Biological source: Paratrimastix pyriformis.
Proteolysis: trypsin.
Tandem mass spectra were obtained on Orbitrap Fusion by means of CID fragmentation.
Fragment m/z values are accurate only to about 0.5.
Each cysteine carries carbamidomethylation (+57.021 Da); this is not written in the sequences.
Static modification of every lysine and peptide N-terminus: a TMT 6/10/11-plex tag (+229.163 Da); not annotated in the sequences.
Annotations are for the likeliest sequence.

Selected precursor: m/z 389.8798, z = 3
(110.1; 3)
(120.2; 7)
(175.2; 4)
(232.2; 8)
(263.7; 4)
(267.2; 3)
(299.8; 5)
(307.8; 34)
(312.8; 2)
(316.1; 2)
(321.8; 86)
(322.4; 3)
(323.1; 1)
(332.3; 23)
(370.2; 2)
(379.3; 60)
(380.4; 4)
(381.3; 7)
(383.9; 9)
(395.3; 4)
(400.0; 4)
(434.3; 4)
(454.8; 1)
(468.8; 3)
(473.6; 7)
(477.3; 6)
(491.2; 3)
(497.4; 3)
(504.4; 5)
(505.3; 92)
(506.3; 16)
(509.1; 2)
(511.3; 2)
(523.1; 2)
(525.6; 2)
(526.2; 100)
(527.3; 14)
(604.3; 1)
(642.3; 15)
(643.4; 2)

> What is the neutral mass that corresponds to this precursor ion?
It comes to 1166.618 Da, via (m/z − 1.00728) × 3.

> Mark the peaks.
- y1 +R, 175.2
- y2 +G, 232.2
- y3 +F, 379.3
- y4 +F, 526.2
- y4++, 263.7
- y5++ +H, 332.3
- b2 +FG, 434.3
- b3 +A, 505.3
- b4 +H, 642.3
- b4++, 321.8
- b5++ +F, 395.3
- b6++ +F, 468.8
- b7++ +G, 497.4
- a3, 477.3
- precursor-H2O+++, 383.9
- Imm-H, 110.1
- Imm-F, 120.2
- y3 isotope, 380.4
- b3 isotope, 506.3
- y4 isotope, 527.3
- b4 isotope, 643.4

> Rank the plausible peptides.
1) FGAHFFGR (99%)